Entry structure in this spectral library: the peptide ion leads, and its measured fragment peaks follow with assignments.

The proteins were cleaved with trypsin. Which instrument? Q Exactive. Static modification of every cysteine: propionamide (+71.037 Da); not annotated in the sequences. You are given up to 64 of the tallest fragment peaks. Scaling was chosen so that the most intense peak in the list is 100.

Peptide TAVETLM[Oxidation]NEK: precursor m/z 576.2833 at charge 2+
```
101.072;30.5
102.056;12.9 (immonium E)
104.053;48.9 (immonium M)
110.072;60.7
120.081;38.2
129.103;74.3 (y1-H2O)
130.087;25.1 (y1-NH3)
133.061;84.7
136.076;42.3
138.055;14.4
143.118;13.1
145.097;80.5 (a2)
147.113;54.8 (y1)
157.134;65.5
158.093;13.6
171.113;12.1
173.092;100.0 (b2)
173.129;20.7
175.119;58.1
183.113;12.5
185.129;91.9
189.070;31.8
197.129;12.2
200.103;24.6
201.124;53.9
204.099;31.6
206.096;12.2
211.144;20.1
218.150;12.2
218.237;18.3
229.118;22.4
239.115;13.1
257.139;13.6
260.107;79.2
261.120;40.1
262.140;66.2
271.147;20.2
272.160;14.4 (b3)
285.135;18.8
313.188;23.7
330.144;13.1
331.144;32.1
373.191;28.1
375.134;18.9
377.165;29.3
390.200;14.5 (y3)
392.160;53.4
399.206;15.2
402.216;15.8
416.233;30.9
431.178;17.9
444.233;14.9
461.228;13.6
464.200;36.4
537.232;13.5 (y4)
558.291;15.0
559.271;27.6
562.259;12.4
687.371;14.8 (y6-CH4SO)
751.365;27.2 (y6)
816.414;18.1 (y7-CH4SO)
880.410;22.5 (y7)
915.473;31.6 (y8-CH4SO)
979.477;17.1 (y8)
```
ID confidence: 0.99